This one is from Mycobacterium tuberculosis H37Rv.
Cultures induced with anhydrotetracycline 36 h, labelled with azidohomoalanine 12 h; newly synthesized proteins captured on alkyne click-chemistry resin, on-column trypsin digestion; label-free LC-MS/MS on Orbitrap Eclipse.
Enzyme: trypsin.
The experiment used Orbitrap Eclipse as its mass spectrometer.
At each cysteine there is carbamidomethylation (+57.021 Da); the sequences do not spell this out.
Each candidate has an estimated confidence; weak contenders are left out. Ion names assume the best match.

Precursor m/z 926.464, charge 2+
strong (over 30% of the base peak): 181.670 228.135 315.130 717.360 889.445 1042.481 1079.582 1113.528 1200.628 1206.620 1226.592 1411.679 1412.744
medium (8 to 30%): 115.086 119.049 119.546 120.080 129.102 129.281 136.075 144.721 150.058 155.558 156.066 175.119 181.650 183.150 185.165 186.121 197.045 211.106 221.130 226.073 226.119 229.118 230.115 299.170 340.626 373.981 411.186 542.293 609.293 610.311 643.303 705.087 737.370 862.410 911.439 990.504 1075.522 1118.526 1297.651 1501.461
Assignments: 150.058 y1; 211.106 b2-17; 228.135 b2; 230.115 internal GAT; 299.170 internal GGAI; 609.293 b7-17; 717.360 y8; 911.439 y10; 1042.481 y11; 1113.528 y12; 1226.592 y13; 1297.651 y14; 1411.679 y16
Putative peptide: LNVNGGAIAMGHPLGATGAM (confidence 90%)
Formula: C78H130N24O24S2 | Calculated monoisotopic mass: 1850.9131 Da | Share of listed intensity explained: 37% | Cleavages seen: 9 of 19 | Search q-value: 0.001 | Source protein: Putative acyltransferase Rv0859 (fadA, O53871) | Protein's organism: Mycobacterium tuberculosis | Measured neutral mass: 1850.913 Da | Cleavage: one end was not made by the enzyme | Residues whose order the peaks leave open: L1-N2, V3-N4, G11-H12, P13-A19